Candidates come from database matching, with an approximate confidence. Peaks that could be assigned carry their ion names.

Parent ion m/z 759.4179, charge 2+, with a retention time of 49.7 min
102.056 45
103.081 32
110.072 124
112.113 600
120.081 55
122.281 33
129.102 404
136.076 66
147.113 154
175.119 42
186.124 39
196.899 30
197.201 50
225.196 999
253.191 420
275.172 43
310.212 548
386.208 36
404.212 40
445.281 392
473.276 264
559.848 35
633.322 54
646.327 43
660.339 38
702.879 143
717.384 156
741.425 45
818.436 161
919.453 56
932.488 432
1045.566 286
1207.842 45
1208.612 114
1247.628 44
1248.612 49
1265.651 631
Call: not identified
Precursor neutral mass: 1516.821 Da

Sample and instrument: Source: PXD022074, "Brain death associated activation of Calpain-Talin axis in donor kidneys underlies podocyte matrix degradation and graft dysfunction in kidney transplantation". In terms of species, the sample is from Homo sapiens. Sample details: run type: fraction series; material: kidney cortex biopsy, pooled; fraction: gel slice 13. The digestion used trypsin. Spectra were acquired on Q Exactive HF.